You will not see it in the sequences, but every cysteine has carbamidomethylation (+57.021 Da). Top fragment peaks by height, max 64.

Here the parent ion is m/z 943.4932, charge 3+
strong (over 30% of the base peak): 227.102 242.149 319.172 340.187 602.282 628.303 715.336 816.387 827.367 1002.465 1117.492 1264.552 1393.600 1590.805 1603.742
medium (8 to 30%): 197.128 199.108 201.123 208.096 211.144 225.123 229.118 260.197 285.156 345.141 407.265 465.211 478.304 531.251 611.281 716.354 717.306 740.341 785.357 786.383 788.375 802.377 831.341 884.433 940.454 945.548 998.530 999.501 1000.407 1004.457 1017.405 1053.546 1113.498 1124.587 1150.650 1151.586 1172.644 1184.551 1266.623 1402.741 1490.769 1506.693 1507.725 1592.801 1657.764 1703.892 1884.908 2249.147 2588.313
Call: IQPELTTNEVITSHDSSTNGLIAFIK
How sure: 0.90
Molecular formula: C124H202N32O43
Monoisotopic mass: 2827.4604 Da
Bond coverage: 9 of 25
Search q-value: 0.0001
Protein match: Glucose-6-phosphate isomerase (G4VPH5)
Taxon: Schistosoma mansoni
Measured neutral mass: 2827.458 Da
Residues whose order the peaks leave open: I1-Q2, P3-L5, T6-V10, T12-S13, H14-D15, S16-I22, I25-K26
Ions assigned:
b2-NH3 225.123
b2 242.149
y2 260.197
y3 407.265
y4 478.304
y21^2 1124.587
y11 1150.650
y13 1402.741
y15 1590.805
y16 1703.892

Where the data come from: The sample analysed here came from Schistosoma mansoni. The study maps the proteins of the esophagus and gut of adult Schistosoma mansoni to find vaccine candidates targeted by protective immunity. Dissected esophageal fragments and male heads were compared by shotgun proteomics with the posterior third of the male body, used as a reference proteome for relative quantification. Experimental condition: material: male posterior third (back end); time: adult, 45 days after mouse infection; sex: male. Proteolytic enzyme: trypsin.